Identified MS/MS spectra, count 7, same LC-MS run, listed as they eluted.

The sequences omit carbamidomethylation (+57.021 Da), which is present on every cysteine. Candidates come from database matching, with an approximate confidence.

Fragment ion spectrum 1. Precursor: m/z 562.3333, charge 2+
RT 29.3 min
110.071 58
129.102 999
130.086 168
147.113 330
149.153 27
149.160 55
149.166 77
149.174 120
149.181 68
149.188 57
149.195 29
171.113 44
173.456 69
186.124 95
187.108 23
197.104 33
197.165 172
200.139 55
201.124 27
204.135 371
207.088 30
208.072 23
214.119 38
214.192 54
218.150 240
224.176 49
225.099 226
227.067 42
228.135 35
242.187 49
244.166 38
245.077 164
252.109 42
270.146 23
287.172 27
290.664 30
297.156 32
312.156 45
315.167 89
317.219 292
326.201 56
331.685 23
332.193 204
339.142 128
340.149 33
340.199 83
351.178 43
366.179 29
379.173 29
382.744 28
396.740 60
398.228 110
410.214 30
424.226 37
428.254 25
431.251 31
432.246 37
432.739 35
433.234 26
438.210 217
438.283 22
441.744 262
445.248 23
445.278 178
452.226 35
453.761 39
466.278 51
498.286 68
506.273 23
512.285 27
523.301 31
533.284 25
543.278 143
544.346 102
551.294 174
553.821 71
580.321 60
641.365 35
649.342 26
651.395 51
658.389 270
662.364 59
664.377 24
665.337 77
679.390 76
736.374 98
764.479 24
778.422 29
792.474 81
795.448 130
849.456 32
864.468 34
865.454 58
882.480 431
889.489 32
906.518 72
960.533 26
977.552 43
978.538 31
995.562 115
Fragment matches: 147.11 = y1 +K; 218.15 = y2 +A; 332.19 = y3 +N; 445.28 = y4 +L; 544.35 = y5 +V; 658.39 = y6 +N; 795.45 = y7 +H; 398.23 = y7^2; 882.48 = y8 +S; 441.74 = y8^2; 995.56 = y9 +I; 498.29 = y9^2; 242.19 = b2 +KI; 466.28 = b4 +SH; 580.32 = b5 +N; 290.66 = b5^2; 679.39 = b6 +V; 340.20 = b6^2; 792.47 = b7 +L; 396.74 = b7^2; 906.52 = b8 +N; 453.76 = b8^2; 977.55 = b9 +A; 129.10 = y1-H2O; 130.09 = y1-NH3; 200.14 = y2-H2O; 201.12 = y2-NH3; 315.17 = y3-NH3; 428.25 = y4-NH3; 641.37 = y6-NH3; 778.42 = y7-NH3; 864.47 = y8-H2O; 865.45 = y8-NH3; 432.74 = y8-H2O^2; 433.23 = y8-NH3^2; 978.54 = y9-NH3; 224.18 = b2-H2O; 662.36 = b6-NH3; 331.69 = b6-NH3^2; 889.49 = b8-NH3; 445.25 = b8-NH3^2; 960.53 = b9-NH3; 214.19 = a2; 438.28 = a4; 651.40 = a6; 764.48 = a7; 553.82 = precursor-NH3^2; 186.12 = int. NV-CO; 197.10 = int. SH-CO; 207.09 = int. SH-H2O; 214.12 = int. NV; 225.10 = int. SH; 228.14 = int. LN; 252.11 = int. HN; 339.14 = int. SHN; 351.18 = int. HNV; 438.21 = int. SHNV; 452.23 = int. ISHN; 110.07 = imm. H
Sequence: KISHNVLNAK
Est. probability: 99%
Chemical formula: C49H86N16O14; Error: +1.0 ppm; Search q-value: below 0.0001; Protein's organism: Fusobacterium nucleatum

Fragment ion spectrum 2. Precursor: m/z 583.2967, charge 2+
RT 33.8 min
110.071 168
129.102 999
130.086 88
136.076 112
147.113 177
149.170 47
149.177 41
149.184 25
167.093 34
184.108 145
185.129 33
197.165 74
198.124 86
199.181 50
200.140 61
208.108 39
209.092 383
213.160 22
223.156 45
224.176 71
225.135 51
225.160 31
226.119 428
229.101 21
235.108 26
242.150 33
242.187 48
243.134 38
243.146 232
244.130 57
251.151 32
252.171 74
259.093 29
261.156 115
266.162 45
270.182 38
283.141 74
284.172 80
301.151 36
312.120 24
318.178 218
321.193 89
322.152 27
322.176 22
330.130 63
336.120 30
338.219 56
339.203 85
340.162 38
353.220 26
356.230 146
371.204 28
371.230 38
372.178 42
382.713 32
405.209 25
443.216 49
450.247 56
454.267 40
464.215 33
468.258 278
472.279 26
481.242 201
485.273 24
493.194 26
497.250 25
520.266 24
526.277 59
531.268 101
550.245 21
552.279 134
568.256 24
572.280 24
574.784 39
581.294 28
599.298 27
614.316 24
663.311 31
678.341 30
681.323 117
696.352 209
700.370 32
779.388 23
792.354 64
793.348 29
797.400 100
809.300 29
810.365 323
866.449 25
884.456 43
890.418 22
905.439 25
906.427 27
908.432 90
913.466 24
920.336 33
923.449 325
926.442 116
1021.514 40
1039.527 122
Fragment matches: 147.11 = y1 +K; 261.16 = y2 +N; 318.18 = y3 +G; 481.24 = y4 +Y; 552.28 = y5 +A; 681.32 = y6 +E; 810.37 = y7 +E; 923.45 = y8 +I; 526.28 = y9^2 +K; 243.15 = b2 +NK; 356.23 = b3 +I; 485.27 = b4 +E; 614.32 = b5 +E; 905.44 = b8 +AYG; 129.10 = y1-H2O; 130.09 = y1-NH3; 244.13 = y2-NH3; 301.15 = y3-NH3; 464.22 = y4-NH3; 663.31 = y6-H2O; 792.35 = y7-H2O; 906.43 = y8-NH3; 225.14 = b2-H2O; 226.12 = b2-NH3; 338.22 = b3-H2O; 339.20 = b3-NH3; 574.78 = precursor-NH3^2; 312.12 = int. EEA-H2O; 330.13 = int. EEA; 353.22 = int. KIE-H2O; 371.23 = int. KIE; 372.18 = int. IEE; 443.22 = int. IEEA; 493.19 = int. EEAY; 136.08 = imm. Y
Sequence: NKIEEAYGNK
Est. probability: 99%
Chemical formula: C50H80N14O18; Error: +1.2 ppm; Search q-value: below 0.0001; Protein's organism: Fusobacterium nucleatum

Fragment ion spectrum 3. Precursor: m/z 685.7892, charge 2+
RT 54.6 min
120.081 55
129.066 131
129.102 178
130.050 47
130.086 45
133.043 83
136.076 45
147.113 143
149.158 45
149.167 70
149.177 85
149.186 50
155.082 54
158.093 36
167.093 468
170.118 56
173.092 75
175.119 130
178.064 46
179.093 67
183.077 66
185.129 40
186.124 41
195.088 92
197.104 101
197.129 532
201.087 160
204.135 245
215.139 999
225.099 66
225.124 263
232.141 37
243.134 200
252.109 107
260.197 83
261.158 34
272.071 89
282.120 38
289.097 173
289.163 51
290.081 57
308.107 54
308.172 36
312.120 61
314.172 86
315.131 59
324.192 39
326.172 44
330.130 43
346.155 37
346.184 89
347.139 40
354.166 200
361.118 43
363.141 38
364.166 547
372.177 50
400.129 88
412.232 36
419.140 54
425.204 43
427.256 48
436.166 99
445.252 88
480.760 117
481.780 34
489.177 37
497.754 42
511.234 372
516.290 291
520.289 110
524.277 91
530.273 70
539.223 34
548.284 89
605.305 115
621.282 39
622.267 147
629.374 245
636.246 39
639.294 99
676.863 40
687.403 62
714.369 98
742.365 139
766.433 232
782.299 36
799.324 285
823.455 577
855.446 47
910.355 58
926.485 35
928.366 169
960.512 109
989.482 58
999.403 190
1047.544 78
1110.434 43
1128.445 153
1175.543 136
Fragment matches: 147.11 = y1 +K; 204.14 = y2 +G; 364.17 = y3 +C; 511.23 = y4 +F; 639.29 = y5 +Q; 799.32 = y6 +C; 928.37 = y7 +E; 999.40 = y8 +A; 1128.45 = y9 +E; 243.13 = b2 +EI; 372.18 = b3 +E; 129.10 = y1-H2O; 130.09 = y1-NH3; 186.12 = y2-H2O; 346.16 = y3-H2O; 347.14 = y3-NH3; 622.27 = y5-NH3; 782.30 = y6-NH3; 910.36 = y7-H2O; 1110.43 = y9-H2O; 225.12 = b2-H2O; 354.17 = b3-H2O; 425.20 = b4-H2O; 215.14 = a2; 312.12 = int. EAE-H2O; 314.17 = int. IEA; 330.13 = int. EAE; 361.12 = int. AEC; 436.17 = int. CQF; 489.18 = int. AECQ; 120.08 = imm. F; 133.04 = imm. C(cam)
Sequence: EIEAECQFCGK
Est. probability: 99%
Chemical formula: C56H87N15O21S2; Error: -0.3 ppm; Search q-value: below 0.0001; Protein's organism: Fusobacterium nucleatum

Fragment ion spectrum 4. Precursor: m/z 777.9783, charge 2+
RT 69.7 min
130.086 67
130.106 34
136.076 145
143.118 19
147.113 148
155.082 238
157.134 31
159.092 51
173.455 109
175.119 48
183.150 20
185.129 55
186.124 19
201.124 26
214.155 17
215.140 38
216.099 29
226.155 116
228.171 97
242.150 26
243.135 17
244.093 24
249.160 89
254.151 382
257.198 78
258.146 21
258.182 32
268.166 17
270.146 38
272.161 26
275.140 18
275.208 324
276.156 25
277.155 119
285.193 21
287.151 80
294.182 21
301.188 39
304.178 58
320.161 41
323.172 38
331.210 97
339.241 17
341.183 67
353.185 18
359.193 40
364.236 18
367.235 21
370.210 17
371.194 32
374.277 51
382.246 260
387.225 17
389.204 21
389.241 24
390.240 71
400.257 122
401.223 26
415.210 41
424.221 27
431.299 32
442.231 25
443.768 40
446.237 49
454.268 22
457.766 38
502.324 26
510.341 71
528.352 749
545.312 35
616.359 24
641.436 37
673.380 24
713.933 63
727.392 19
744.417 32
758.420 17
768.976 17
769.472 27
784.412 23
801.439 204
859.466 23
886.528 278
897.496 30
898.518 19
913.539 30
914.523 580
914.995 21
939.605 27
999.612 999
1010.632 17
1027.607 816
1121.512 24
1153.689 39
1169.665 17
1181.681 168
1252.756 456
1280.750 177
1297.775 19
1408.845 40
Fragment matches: 147.11 = y1 +K; 275.21 = y2 +K; 374.28 = y3 +V; 431.30 = y4 +G; 528.35 = y5 +P; 641.44 = y6 +I; 939.61 = y10; 1010.63 = y11 +A; 304.18 = b2 +FR; 616.36 = b5 +QLA; 673.38 = b6 +G; 744.42 = b7 +A; 801.44 = b8 +G; 401.22 = b8^2; 914.52 = b9 +L; 457.77 = b9^2; 1027.61 = b10 +I; 1181.68 = b12 +PG; 1280.75 = b13 +V; 1408.85 = b14 +K; 130.09 = y1-NH3; 257.20 = y2-H2O; 258.18 = y2-NH3; 287.15 = b2-NH3; 415.21 = b3-NH3; 727.39 = b7-NH3; 784.41 = b8-NH3; 897.50 = b9-NH3; 886.53 = a9; 999.61 = a10; 1153.69 = a12; 1252.76 = a13; 768.98 = precursor-H2O^2; 769.47 = precursor-NH3^2; 155.08 = int. PG; 157.13 = int. LA-CO; 185.13 = int. LA; 214.16 = int. QL-CO; 228.17 = int. VK; 242.15 = int. QL; 254.15 = int. PGV; 268.17 = int. IPG; 285.19 = int. GVK; 367.24 = int. IPGV; 370.21 = int. QLAG; 382.25 = int. PGVK
Sequence: FRQLAGAGLIPGVKK
Est. probability: 99%
Chemical formula: C72H123N21O17; Error: +0.9 ppm; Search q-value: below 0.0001; Protein's organism: Fusobacterium nucleatum

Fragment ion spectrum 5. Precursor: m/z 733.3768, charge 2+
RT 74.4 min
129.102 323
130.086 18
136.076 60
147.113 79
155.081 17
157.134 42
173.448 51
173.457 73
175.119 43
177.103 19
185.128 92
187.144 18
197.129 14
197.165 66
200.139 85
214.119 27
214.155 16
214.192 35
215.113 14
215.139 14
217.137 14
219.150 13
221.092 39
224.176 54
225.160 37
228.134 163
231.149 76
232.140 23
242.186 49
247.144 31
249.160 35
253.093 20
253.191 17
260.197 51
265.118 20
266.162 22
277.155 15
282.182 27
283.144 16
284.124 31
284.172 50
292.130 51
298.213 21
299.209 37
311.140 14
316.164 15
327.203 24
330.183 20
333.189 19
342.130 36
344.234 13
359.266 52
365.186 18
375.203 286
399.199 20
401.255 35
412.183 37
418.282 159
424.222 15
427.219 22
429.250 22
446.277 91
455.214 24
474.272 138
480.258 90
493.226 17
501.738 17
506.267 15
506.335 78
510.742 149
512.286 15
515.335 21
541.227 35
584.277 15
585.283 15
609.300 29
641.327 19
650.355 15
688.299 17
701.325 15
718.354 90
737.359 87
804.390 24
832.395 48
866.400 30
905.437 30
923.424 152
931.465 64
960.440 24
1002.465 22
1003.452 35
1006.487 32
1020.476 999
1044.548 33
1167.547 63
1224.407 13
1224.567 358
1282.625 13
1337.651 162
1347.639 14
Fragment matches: 175.12 = y1 +R; 232.14 = y2 +G; 333.19 = y3 +T; 480.26 = y4 +F; 609.30 = y5 +E; 737.36 = y6 +Q; 866.40 = y7 +E; 923.42 = y8 +G; 1020.48 = y9 +P; 510.74 = y9^2; 1167.55 = y10 +F; 584.28 = y10^2; 1224.57 = y11 +G; 1337.65 = y12 +L; 242.19 = b2 +KL; 299.21 = b3 +G; 446.28 = b4 +F; 215.11 = y2-NH3; 316.16 = y3-NH3; 1002.47 = y9-H2O; 1003.45 = y9-NH3; 501.74 = y9-H2O^2; 224.18 = b2-H2O; 225.16 = b2-NH3; 282.18 = b3-NH3; 429.25 = b4-NH3; 214.19 = a2; 418.28 = a4; 155.08 = int. PG; 284.12 = int. PGE; 412.18 = int. PGEQ; 541.23 = int. PGEQE; 688.30 = int. PGEQEF
Sequence: KLGFPGEQEFTGR
Est. probability: 99%
Chemical formula: C66H100N18O20; Error: +2.0 ppm; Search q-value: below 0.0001; Protein's organism: Fusobacterium nucleatum

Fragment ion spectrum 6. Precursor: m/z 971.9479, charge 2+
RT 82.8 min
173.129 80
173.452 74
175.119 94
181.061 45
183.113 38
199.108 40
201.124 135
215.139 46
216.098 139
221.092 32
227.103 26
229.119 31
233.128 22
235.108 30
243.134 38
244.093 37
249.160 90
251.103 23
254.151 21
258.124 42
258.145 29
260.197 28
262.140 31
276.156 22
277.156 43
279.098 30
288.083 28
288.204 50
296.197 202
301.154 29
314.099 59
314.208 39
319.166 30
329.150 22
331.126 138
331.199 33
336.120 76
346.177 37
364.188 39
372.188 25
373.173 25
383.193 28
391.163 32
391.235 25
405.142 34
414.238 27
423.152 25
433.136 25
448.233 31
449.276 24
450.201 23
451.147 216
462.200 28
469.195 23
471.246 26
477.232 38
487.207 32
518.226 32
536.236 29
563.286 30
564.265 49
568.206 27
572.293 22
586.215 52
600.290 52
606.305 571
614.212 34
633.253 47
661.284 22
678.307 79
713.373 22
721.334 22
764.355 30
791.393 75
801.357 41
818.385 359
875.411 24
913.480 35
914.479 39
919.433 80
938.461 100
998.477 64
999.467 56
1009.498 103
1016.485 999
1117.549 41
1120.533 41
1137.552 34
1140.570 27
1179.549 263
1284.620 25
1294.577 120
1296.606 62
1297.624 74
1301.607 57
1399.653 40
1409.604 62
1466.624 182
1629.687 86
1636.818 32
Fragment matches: 175.12 = y1 +R; 288.20 = y2 +I; 448.23 = y3 +C; 606.31 = y5 +GT; 721.33 = y6 +D; 818.39 = y7 +P; 919.43 = y8 +T; 1016.49 = y9 +P; 1179.55 = y10 +Y; 1294.58 = y11 +D; 1409.60 = y12 +D; 1466.62 = y13 +G; 1629.69 = y14 +Y; 201.12 = b2 +IS; 314.21 = b3 +I; 764.36 = b7; 801.36 = y7-NH3; 998.48 = y9-H2O; 999.47 = y9-NH3; 183.11 = b2-H2O; 296.20 = b3-H2O; 173.13 = a2; 199.11 = int. PT; 221.09 = int. YG; 249.16 = int. IY-CO; 251.10 = int. DY-CO; 277.16 = int. IY; 279.10 = int. DY; 288.08 = int. GDD; 336.12 = int. YGD; 346.18 = int. SIY-H2O; 364.19 = int. SIY; 451.15 = int. YGDD
Sequence: ISIYGDDYPTPDGTCIR
Est. probability: 99%
Chemical formula: C84H127N21O30S; Error: +1.8 ppm; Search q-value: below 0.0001; Protein's organism: Fusobacterium nucleatum

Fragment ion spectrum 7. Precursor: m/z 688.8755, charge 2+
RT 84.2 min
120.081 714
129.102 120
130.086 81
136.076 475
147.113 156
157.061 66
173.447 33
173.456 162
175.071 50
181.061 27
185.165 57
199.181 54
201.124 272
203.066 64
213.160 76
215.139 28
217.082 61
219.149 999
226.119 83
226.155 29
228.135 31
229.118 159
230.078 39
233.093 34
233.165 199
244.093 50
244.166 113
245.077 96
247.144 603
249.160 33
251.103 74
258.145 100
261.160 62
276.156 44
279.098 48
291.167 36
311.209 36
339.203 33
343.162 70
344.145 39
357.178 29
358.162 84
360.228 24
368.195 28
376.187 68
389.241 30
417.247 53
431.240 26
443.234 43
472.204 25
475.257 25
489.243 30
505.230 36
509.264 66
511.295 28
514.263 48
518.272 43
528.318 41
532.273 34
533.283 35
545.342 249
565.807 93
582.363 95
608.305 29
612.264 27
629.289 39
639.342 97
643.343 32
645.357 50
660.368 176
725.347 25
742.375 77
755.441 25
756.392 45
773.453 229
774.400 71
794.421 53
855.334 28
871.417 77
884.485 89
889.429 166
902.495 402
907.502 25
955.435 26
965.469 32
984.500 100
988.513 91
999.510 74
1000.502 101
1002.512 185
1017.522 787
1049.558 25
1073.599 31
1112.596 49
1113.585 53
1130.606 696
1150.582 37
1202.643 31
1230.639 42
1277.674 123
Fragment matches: 147.11 = y1 +K; 276.16 = y2 +E; 389.24 = y3 +I; 545.34 = y4 +R; 660.37 = y5 +D; 773.45 = y6 +I; 902.50 = y7 +E; 1017.52 = y8 +D; 509.26 = y8^2; 1130.61 = y9 +L; 565.81 = y9^2; 1277.67 = y10 +F; 639.34 = y10^2; 247.14 = b2 +VF; 360.23 = b3 +L; 475.26 = b4 +D; 988.51 = b8; 1230.64 = b10 +IE; 129.10 = y1-H2O; 130.09 = y1-NH3; 258.15 = y2-H2O; 528.32 = y4-NH3; 643.34 = y5-NH3; 755.44 = y6-H2O; 884.49 = y7-H2O; 443.23 = y7-NH3^2; 999.51 = y8-H2O; 1000.50 = y8-NH3; 1112.60 = y9-H2O; 1113.59 = y9-NH3; 219.15 = a2; 1202.64 = a10; 217.08 = int. DE-CO; 233.17 = int. FL-CO; 245.08 = int. DE; 261.16 = int. FL; 358.16 = int. LDE; 376.19 = int. FLD; 505.23 = int. FLDE; 514.26 = int. EIDR; 120.08 = imm. F
Sequence: VFLDEIDRIEK
Est. probability: 99%
Chemical formula: C62H101N15O20; Error: +1.2 ppm; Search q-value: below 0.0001; Protein's organism: Fusobacterium nucleatum
Looks chimeric with: DINEIYISHFK (2+), giving 229.12 = b2; 343.16 = b3; 431.24 = y3; 472.20 = b4; 518.27 = y4; 794.42 = y6; 907.50 = y7

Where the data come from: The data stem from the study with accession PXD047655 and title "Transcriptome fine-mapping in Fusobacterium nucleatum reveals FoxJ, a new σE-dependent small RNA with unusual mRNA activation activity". The sample comes from Fusobacterium nucleatum subsp. nucleatum ATCC 23726. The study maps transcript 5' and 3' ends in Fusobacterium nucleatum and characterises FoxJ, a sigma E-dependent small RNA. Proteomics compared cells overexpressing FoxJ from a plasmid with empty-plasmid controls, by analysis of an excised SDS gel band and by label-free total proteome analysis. Experimental condition: strain: ATCC 23726; material: cells; genome: NZ_CP028109.1. The protease used was trypsin. Acquisition: HCD on Orbitrap Fusion.